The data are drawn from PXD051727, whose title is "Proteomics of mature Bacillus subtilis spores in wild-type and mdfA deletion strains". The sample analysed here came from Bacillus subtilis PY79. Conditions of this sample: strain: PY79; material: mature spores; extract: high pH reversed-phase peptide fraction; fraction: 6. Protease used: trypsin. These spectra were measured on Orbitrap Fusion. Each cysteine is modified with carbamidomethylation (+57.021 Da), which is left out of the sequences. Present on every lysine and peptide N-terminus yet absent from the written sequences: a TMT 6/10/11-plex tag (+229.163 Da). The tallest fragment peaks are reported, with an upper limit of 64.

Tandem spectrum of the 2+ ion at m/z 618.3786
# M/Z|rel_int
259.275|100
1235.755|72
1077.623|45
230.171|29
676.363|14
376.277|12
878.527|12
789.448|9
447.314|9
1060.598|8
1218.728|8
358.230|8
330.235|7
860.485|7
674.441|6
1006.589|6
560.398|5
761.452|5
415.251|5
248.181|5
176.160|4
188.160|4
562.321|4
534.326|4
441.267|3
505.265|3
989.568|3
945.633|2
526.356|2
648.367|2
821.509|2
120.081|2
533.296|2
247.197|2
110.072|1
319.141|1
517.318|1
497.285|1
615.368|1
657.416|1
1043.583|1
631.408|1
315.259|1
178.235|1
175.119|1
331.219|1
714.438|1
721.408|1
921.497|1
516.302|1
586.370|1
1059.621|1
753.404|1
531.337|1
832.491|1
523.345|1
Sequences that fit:
1. QGFNLAK	almost certain, 99%
Mods: only the fixed ones; Molecular formula: C51[13C]8H96N12[15N]2O14; Cleavages seen: 6 of 6; Protein match: Surfactin synthase subunit 2 (srfAB, Q04747); Neutral mass: 1234.743 Da; Order taken from the database: none
Explained peaks: y1 = 376.277, y2 = 447.314, y3 = 560.398, y4 = 674.441, y5 = 821.509, y6 = 878.527, b1 = 358.230, b2 = 415.251, b3 = 562.321, b4 = 676.363, b5 = 789.448, b6 = 860.485, y4-NH3 = 657.416, a1 = 330.235, a3 = 534.326, a4 = 648.367, a5 = 761.452, a6 = 832.491, p = 1235.755, internal GFN = 319.141, F immonium = 120.081, whole tag = 230.171